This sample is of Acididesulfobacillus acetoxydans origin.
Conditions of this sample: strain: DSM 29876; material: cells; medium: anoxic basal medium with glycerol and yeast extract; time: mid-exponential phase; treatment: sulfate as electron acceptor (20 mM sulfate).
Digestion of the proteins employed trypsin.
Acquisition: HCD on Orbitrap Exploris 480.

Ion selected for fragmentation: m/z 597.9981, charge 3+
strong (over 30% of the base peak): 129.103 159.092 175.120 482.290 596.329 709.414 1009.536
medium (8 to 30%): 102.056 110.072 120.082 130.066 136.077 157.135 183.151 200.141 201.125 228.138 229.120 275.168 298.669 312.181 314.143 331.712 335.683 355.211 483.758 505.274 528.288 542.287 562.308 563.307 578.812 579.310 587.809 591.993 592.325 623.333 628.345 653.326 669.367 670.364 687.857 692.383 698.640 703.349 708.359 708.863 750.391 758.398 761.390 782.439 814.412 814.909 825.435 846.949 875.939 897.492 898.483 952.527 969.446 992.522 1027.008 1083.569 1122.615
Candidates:
1. VEKNQALGGWLNGLHR (confidence 99%)
Modifications: none | Calculated monoisotopic mass: 1790.9540 Da | Intensity explained: 62% | Backbone bonds with an ion: 11 of 15 | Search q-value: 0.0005 | Source protein: CoB--CoM heterodisulfide reductase 1 iron-sulfur subunit A (DEACI_0457, A0A8S0W1S7) | Protein positions: 165-180 | Organism: Acididesulfobacillus acetoxydans | Measured neutral mass: 1790.972 Da | Termini: one end was not made by the enzyme
Interpreted peaks: 596.329 y5, 709.414 y6, 1009.536 y9, 159.092 imm W, 175.120 y1, 482.290 y4, 782.439 y14 2+, 670.364 b6, 201.125 a2, 952.527 y8, 102.056 imm E, 229.120 b2, 312.181 y2, 1122.615 y10, 579.310 y5-NH3, 692.383 y6-NH3, 110.072 imm H, 505.274 y9 2+, 200.141 int(LN-CO), 846.949 y15 2+, 355.211 y6 2+, 1083.569 b10, 592.325 precursor-NH3 3+, 228.138 int(LN), 897.492 b9, 653.326 b6-NH3, 591.993 precursor-H2O 3+, 298.669 y5 2+, 335.683 b6 2+, 992.522 y9-NH3, 542.287 b10 2+